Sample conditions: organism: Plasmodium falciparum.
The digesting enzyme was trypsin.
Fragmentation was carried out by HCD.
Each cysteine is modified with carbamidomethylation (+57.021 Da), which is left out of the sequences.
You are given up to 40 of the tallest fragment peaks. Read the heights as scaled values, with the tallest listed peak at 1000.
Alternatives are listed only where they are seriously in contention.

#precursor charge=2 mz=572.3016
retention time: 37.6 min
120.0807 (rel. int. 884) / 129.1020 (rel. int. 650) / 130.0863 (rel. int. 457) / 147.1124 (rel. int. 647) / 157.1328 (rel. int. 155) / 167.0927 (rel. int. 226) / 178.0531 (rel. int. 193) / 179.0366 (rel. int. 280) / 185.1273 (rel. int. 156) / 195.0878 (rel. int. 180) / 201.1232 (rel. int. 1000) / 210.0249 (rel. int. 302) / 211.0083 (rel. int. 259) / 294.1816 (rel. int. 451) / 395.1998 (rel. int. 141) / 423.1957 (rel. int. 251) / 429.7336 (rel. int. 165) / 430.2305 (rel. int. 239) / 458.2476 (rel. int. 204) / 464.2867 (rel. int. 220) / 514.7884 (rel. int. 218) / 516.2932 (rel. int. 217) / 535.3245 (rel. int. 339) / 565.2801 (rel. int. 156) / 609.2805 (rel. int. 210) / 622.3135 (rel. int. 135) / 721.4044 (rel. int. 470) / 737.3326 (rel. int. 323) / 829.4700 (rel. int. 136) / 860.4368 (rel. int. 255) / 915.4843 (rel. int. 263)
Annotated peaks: y1 +K at 147.11, y2 +F at 294.18, y4 +GL at 464.29, y5 +A at 535.32, y6 +W at 721.40, y7^2+ +H at 429.73, y8 +G at 915.48, y8^2+ at 458.25, y9^2+ +L at 514.79, b4 at 423.20, b5 +W at 609.28, b7 +AG at 737.33, y1-H2O at 129.10, y1-NH3 at 130.09, a2 at 201.12, int(GH-CO) at 167.09, int(GH) at 195.09, imm. F at 120.08
Call: DLGHWAGLFK
Estimated probability: 99%
Modifications: none; Precursor mass error: +1.2 ppm; Matched intensity: 73%; Backbone bonds with an ion: 9 of 9